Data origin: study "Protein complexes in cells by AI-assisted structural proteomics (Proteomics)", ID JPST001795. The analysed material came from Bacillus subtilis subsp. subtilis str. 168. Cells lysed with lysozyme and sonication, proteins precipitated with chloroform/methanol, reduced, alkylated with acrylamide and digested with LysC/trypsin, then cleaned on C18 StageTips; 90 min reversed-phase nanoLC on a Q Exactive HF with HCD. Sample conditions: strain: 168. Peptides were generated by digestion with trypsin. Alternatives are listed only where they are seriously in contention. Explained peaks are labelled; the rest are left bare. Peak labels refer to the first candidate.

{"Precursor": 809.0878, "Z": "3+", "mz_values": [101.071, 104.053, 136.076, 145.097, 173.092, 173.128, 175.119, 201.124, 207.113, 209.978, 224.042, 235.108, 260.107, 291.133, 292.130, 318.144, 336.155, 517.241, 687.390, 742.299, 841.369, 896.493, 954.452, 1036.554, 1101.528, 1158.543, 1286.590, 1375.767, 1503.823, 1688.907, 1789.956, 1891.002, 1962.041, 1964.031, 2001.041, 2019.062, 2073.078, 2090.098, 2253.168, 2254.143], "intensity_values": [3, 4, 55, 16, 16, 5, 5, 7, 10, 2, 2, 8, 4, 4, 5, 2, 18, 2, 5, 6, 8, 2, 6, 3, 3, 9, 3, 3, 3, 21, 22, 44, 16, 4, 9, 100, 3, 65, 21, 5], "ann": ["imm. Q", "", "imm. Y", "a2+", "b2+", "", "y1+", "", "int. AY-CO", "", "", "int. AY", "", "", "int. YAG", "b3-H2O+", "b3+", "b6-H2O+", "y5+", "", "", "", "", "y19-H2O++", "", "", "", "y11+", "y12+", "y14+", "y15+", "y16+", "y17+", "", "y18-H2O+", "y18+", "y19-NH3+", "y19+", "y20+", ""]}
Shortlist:
#1 TAYAGATTGQQLLYALDEQVRR, probability 99%
Formula: C105H169N31O35
Calculated monoisotopic mass: 2424.2397 Da
Mass error: +0.8 ppm
Explained intensity: 86%
Protein match: Succinate dehydrogenase flavoprotein subunit (sdhA, P08065)
Position in protein: 124-145
Protein's organism: Bacillus subtilis
Observed mass: 2424.242 Da
Residues whose order the peaks leave open: T1-A2, G9-Q10, L12-D17, E18-R21